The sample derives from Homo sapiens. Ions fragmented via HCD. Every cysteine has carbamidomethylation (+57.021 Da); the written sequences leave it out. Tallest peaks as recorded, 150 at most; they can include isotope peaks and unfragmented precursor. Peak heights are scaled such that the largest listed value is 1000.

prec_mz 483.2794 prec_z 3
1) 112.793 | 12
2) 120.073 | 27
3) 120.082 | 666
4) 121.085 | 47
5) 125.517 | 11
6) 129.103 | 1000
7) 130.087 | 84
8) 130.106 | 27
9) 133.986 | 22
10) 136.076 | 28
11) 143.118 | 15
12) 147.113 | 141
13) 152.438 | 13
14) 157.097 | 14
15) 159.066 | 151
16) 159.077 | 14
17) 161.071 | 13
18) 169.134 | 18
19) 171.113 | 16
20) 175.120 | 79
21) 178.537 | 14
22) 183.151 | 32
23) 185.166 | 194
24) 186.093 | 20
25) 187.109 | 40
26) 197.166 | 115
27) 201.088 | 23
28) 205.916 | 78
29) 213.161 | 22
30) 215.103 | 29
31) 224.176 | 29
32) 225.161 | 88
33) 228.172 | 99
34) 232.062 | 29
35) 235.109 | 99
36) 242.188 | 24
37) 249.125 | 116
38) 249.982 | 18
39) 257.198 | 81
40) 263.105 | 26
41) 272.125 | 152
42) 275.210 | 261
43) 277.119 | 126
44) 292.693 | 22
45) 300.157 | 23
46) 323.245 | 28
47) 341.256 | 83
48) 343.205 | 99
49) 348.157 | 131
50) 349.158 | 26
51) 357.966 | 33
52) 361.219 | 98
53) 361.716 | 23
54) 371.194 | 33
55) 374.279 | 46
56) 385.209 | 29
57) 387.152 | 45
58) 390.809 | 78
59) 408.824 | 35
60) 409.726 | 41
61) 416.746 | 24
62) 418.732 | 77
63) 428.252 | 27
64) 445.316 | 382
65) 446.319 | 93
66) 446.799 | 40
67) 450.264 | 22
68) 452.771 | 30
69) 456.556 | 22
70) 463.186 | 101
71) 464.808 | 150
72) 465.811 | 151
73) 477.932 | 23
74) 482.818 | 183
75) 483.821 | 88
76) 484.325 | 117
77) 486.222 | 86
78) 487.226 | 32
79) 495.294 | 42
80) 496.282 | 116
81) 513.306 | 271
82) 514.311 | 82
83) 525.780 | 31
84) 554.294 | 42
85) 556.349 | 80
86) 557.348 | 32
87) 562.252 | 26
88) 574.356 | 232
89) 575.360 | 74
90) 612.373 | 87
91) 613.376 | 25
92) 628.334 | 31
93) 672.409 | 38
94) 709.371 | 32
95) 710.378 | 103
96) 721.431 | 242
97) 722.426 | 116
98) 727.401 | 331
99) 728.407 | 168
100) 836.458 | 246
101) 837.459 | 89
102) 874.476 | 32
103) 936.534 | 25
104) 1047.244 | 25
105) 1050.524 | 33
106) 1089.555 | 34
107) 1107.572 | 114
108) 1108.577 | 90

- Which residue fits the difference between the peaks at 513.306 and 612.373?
  Taking the difference yields 99.067, in agreement with valine (V), residue mass 99.068.

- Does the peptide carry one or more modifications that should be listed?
  No, none.

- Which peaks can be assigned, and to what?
  147.113 = y1 +K | 275.210 = y2 +K | 374.279 = y3 +V | 445.316 = y4 +A | 574.356 = y5 +E | 721.431 = y6 +F | 361.219 = y6^2+ | 836.458 = y7 +D | 418.732 = y7^2+ | 525.780 = y9^2+ +DV | 1107.572 = y10 +G | 554.294 = y10^2+ | 242.188 = b2 +KL | 341.256 = b3 +V | 513.306 = b5 +GD | 612.373 = b6 +V | 727.401 = b7 +D | 874.476 = b8 +F | 129.103 = y1-18 | 130.087 = y1-17 | 257.198 = y2-18 | 556.349 = y5-18 | 409.726 = y7-18^2+ | 1089.555 = y10-18 | 224.176 = b2-18 | 225.161 = b2-17 | 323.245 = b3-18 | 495.294 = b5-18 | 496.282 = b5-17 | 710.378 = b7-17 | 143.118 = AV-28 internal | 157.097 = VG internal | 171.113 = AV internal | 185.166 = LV-28 internal | 187.109 = DV-28 internal | 201.088 = EA internal | 213.161 = LV internal | 215.103 = DV internal | 228.172 = VK internal | 235.109 = DF-28 internal | 249.125 = FE-28 internal | 263.105 = DF internal | 272.125 = VGD internal | 277.119 = FE internal | 300.157 = EAV internal | 348.157 = FEA internal | 371.194 = VGDV internal | 385.209 = LVGD internal | 387.152 = GDVD internal | 428.252 = EAVK internal | 463.186 = DFEA internal | 120.082 = imm F | 121.085 = imm F isotope | 130.106 = y1-18 isotope | 349.158 = FEA internal isotope | 446.319 = y4 isotope | 514.311 = b5 isotope | 557.348 = y5-18 isotope | 575.360 = y5 isotope | 613.376 = b6 isotope | 728.407 = b7 isotope | 837.459 = y7 isotope | 1108.577 = y10 isotope

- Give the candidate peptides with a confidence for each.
  KLVGDVDFEAVKK
Estimated probability: 99%
Other candidates: n/a